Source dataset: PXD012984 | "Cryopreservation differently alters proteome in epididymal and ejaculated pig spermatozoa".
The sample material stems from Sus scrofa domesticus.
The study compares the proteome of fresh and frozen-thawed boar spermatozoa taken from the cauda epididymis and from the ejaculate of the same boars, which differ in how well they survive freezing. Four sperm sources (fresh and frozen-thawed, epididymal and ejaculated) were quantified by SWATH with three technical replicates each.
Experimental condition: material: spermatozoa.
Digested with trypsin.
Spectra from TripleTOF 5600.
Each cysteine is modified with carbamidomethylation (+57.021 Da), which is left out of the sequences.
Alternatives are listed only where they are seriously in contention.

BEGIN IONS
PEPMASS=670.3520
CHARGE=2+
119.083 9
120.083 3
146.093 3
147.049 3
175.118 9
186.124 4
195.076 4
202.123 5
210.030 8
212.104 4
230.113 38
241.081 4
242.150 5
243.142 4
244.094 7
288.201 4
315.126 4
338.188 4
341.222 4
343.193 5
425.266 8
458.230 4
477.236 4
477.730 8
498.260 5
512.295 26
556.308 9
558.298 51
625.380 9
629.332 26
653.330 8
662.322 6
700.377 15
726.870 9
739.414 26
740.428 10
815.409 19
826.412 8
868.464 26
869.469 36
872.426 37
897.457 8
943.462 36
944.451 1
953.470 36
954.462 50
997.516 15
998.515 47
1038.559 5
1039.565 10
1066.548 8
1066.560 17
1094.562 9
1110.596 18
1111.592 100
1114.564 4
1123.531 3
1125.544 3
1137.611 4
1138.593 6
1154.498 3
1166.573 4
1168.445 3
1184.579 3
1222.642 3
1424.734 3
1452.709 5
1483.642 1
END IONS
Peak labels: 175.12 y1, 288.20 y2, 425.27 y3, 512.30 y4, 625.38 y5, 739.41 y6, 868.46 y7, 997.52 y8, 1110.60 y9, 230.11 b2, 343.19 b3, 212.10 b2-H2O
Possible identities:
1. TQLEENISHLR: confident, 99%
Modified residues: none
Theoretical neutral mass: 1338.6892 Da
Explained intensity: 21%
Bond coverage: 9 of 10
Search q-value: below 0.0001
Protein: MICOS complex subunit (APOO, A0A8D1MC70)
Taxon: Sus scrofa
Observed mass: 1338.689 Da